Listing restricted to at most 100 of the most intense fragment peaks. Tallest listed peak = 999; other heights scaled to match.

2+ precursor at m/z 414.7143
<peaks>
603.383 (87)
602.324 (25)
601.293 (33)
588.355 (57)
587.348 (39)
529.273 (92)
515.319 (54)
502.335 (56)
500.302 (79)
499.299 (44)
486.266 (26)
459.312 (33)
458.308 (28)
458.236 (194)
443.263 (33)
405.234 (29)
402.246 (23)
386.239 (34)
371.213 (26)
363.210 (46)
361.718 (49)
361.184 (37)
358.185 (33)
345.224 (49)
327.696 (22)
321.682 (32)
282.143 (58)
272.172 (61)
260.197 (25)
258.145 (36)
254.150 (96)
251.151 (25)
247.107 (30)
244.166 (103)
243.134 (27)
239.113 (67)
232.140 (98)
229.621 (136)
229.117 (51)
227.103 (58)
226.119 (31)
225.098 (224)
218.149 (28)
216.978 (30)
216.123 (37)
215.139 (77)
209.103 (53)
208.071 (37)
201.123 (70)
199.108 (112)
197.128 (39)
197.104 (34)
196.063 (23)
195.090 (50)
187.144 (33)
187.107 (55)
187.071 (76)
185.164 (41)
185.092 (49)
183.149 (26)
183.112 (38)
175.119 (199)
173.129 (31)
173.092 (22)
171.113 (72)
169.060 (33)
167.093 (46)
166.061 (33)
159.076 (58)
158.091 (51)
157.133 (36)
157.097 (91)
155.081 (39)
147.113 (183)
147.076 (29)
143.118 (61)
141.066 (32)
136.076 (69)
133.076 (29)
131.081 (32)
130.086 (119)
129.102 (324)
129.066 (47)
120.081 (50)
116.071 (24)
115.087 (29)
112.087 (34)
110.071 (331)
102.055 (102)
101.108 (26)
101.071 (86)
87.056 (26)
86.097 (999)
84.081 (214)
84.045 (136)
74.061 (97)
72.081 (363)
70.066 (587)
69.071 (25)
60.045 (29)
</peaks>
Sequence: EGIAPEGR
ID confidence: 0.99
Modified residues: none
Molecular formula: C34H57N11O13
Explained intensity: 36%
Bond coverage: 6 of 7
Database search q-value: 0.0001
Neutral mass: 827.414 Da
Order not shown by the fragments: E1-G2
Labelled peaks: 175.119 y1 +R | 232.140 y2 +G | 361.184 y3 +E | 458.236 y4 +P | 229.621 y4²⁺ | 529.273 y5 +A | 321.682 y6²⁺ +I | 187.071 b2 +EG | 158.091 y1-NH3 | 169.060 b2-H2O | 282.143 b3-H2O | 102.055 a1 | 159.076 a2 | 70.066 imm. P | 84.045 imm. E-H2O | 86.097 imm. L/I | 112.087 imm. R-NH3

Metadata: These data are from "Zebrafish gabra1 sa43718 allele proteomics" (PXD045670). This sample is of Danio rerio origin. Digestion of the proteins employed trypsin. Instrument for these spectra: Q Exactive.